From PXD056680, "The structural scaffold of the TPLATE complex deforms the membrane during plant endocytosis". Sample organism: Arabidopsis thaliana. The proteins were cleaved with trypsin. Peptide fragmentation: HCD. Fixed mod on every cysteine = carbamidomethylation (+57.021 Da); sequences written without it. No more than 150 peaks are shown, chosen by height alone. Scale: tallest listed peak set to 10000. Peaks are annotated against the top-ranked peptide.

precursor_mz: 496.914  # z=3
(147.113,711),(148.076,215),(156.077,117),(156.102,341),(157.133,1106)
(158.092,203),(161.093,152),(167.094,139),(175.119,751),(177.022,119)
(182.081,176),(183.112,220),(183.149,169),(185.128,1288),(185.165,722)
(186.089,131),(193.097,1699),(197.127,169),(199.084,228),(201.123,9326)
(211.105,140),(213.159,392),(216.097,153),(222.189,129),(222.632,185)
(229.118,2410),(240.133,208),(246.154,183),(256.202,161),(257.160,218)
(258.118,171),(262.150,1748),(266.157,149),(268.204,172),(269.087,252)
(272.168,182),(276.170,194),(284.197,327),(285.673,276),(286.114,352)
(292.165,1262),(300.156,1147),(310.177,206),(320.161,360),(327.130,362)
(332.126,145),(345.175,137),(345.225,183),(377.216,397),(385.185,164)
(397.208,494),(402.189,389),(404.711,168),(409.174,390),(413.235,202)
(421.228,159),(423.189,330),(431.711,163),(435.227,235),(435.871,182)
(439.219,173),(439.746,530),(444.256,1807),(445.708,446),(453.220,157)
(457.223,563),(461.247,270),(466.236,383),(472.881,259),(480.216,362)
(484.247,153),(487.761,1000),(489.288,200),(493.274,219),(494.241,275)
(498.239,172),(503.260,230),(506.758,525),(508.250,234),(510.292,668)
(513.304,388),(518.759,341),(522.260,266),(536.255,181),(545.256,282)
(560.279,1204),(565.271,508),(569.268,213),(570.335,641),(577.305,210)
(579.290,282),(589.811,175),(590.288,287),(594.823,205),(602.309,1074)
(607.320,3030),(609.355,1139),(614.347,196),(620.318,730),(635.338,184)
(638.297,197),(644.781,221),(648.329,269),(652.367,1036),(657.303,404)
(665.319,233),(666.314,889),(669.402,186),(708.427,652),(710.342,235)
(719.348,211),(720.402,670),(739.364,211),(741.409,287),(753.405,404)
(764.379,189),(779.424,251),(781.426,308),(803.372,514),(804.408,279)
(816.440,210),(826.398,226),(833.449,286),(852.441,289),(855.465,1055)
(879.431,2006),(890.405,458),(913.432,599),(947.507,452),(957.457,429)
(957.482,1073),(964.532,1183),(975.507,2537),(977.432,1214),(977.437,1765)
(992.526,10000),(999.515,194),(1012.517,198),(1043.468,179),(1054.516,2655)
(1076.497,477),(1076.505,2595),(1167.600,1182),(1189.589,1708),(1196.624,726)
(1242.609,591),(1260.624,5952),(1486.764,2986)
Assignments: y1 at 147.113 | a2 at 201.123 | b2-H2O at 211.105 | b2 at 229.118 | internal ALV at 284.197 | b3 at 300.156 | y3-CH4SO at 345.175 | y7^2+ at 402.189 | y3 at 409.174 | b4 at 413.235 | y8^2+ at 445.708 | y9-H2O^2+ at 480.216 | y6 at 666.314 | y7 at 803.372 | y8 at 890.405 | y9-CH4SO at 913.432 | y9 at 977.437 | y10 at 1076.505 | y11 at 1189.589 | y12-CH4SO at 1196.624 | y12-H2O at 1242.609 | y12 at 1260.624
Candidates, best first:
  DIALVSSHSAVM[+15.9949]DK (prob. 90%)
Modified residues: oxidation on M12; Formula: C62H105N17O23S; Theoretical neutral mass: 1487.7290 Da; Intensity explained: 31%; Cleavages seen: 9 of 13; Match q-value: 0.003; Residues whose order the peaks leave open: D1-I2, S9-V11, M12-D13